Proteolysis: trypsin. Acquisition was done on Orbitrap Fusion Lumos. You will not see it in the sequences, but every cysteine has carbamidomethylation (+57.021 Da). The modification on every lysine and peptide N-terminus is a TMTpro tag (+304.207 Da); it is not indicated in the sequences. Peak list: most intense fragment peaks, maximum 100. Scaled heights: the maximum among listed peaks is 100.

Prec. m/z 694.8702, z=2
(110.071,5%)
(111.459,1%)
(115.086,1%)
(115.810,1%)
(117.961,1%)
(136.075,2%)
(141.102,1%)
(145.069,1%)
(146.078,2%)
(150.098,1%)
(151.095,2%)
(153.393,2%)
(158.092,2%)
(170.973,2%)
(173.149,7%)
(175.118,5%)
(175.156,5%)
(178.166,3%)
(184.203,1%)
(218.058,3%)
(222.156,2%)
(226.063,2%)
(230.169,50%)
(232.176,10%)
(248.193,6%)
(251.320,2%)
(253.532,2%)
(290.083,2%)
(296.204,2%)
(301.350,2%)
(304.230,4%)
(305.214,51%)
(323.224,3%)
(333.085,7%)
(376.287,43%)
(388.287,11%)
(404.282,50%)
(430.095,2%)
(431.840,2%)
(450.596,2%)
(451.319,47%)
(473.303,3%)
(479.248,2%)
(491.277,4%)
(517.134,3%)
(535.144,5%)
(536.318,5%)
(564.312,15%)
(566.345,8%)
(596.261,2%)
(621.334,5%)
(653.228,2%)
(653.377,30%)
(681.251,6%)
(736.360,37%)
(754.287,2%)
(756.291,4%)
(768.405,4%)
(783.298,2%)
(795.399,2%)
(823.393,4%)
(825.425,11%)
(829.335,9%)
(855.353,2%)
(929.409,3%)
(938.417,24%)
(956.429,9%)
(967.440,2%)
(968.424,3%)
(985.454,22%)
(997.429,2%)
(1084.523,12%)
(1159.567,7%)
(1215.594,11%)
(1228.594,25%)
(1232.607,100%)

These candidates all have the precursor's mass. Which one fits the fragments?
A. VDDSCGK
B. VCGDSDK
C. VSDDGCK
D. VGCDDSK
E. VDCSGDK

Option B. Ion types: b and y; matched: 4 for A, 12 for B, 4 for C, 8 for D and 6 for E.

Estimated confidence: almost certain, 99%
Fragment assignments:
- CG internal, 218.058
- cleaved tag, 305.214
- CGD internal, 333.085
- a1, 376.287
- b1, 404.282
- y1, 451.319
- a2, 536.318
- b2, 564.312
- y2, 566.345
- b3, 621.334
- y3, 653.377
- b4, 736.360
- y4, 768.405
- a5, 795.399
- b5, 823.393
- y5, 825.425
- b6, 938.417
- y6-H2O, 967.440
- y6-NH3, 968.424
- y6, 985.454